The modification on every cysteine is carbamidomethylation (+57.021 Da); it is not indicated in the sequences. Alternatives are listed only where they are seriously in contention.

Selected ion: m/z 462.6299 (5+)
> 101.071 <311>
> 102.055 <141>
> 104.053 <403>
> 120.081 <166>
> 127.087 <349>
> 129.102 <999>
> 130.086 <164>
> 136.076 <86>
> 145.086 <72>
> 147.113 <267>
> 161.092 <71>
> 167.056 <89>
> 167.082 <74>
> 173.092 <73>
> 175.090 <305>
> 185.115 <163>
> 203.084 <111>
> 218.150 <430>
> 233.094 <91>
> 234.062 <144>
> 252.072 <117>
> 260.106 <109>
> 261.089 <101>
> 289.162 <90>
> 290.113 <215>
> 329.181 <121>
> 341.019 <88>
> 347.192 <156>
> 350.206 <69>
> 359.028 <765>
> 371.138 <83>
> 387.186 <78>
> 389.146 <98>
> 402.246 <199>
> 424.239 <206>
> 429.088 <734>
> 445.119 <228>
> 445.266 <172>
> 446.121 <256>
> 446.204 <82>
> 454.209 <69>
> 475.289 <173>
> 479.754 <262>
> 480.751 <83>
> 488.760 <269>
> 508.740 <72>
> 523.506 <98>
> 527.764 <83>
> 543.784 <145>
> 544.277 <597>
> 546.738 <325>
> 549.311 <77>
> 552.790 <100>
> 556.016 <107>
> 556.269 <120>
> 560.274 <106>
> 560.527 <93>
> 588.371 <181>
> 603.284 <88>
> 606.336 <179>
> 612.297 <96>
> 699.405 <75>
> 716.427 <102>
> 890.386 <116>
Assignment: AMKDEEKMEIQEMQLKEAK
Confidence in the match: 50%
Alternative assignments: AMKDEEKMELQEMQLKEAK [50%]
The sequence fits with Ile and with Leu.
Measured neutral mass: 2308.113 Da
Explained peaks for the first candidate: imm. Q (101.07) | imm. E (102.06) | imm. M (104.05) | y1-H2O (129.10) | y1-NH3 (130.09) | y1 (147.11) | a2 (175.09) | b2 (203.08) | y2 (218.15) | y3-H2O (329.18) | y3 (347.19) | y6-NH3++ (350.21) | internal QEM-H2O (371.14) | internal EEK (387.19) | internal QEM (389.15) | y7++ (424.24) | b4 (446.20) | y4 (475.29) | y8-H2O++ (479.75) | y8++ (488.76) | y9-H2O++ (543.78) | y9-NH3++ (544.28) | b9++ (546.74) | y9++ (552.79) | y5 (588.37) | b10++ (603.28) | y6-NH3 (699.41) | y6 (716.43)

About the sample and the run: The sample is from Homo sapiens. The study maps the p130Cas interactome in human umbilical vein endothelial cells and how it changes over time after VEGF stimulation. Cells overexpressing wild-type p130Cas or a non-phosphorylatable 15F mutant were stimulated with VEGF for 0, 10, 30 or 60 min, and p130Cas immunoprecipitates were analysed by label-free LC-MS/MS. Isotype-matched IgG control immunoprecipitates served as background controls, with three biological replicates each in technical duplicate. Proteolytic enzyme: trypsin. Fragmented by HCD.